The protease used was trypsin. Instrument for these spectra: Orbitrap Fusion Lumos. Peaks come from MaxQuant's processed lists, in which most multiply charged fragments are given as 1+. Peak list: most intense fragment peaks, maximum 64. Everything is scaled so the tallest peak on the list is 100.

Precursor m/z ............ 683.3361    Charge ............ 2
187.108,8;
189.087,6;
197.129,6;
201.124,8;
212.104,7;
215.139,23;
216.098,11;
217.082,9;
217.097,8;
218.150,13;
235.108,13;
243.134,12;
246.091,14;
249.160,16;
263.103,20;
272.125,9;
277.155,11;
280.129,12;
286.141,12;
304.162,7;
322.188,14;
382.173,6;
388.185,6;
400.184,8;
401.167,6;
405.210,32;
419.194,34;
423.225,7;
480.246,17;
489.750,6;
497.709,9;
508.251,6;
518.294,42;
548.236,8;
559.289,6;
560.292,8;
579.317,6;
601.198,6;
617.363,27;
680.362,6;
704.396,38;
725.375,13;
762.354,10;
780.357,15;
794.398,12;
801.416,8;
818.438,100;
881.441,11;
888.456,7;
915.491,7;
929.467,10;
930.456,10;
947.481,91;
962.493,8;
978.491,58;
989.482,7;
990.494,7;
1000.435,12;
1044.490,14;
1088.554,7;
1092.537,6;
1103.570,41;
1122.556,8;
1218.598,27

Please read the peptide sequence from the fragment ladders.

The uncharged mass of the precursor at m/z 683.3361 (2+) is 1364.658 Da.

Series: y; read from: C-terminus; start: water plus a proton (19.018):
y2 304.162: +285.144 = a mass that would fit E + R, or V + W
y3 405.210: +101.048 = T
y4 518.294: +113.084 = L/I
y5 617.363: +99.069 = V
y6 704.396: +87.033 = S
y7 818.438: +114.042 = N
y8 947.481: +129.043 = E
y 1103.570: +156.089 = a mass that would fit R, or G + V
y 1218.598: +115.028 = D
From: last y ion; to: whole peptide (MH+); difference: 147.07 = F

From the N-terminus, the b series, with one proton (1.007) as its origin:
b2 263.103: +262.096 = a mass that would fit D + F, or M + M
b 419.194: +156.091 = a mass that would fit R, or G + V
b 548.236: +129.042 = E

Together the steps give FD[156.091 Da]ENSVLT[285.144 Da], with each open stretch written as its mass. Leu and Ile weigh the same, so both are written L.

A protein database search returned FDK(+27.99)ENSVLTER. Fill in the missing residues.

156.091 = K(+27.99) (calculated 156.090)
285.144 = ER (calculated 285.144)
The peptide's calculated mass is 1364.657 Da.

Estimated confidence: 90%
Explained peaks: 187.11 (SV internal) | 197.13 (LT-H2O internal) | 215.14 (LT internal) | 235.11 (a2) | 263.10 (b2) | 272.13 (DK(+27.99) internal) | 286.14 (K(+27.99)E internal) | 304.16 (y2) | 382.17 (K(+27.99)EN-H2O internal) | 388.19 (y3-NH3) | 400.18 (K(+27.99)EN internal) | 401.17 (DK(+27.99)E internal) | 405.21 (y3) | 419.19 (b3) | 518.29 (y4) | 548.24 (b4) | 617.36 (y5) | 704.40 (y6) | 801.42 (y7-NH3) | 818.44 (y7) | 929.47 (y8-H2O) | 930.46 (y8-NH3) | 947.48 (y8) | 1103.57 (y9) | 1218.60 (y10)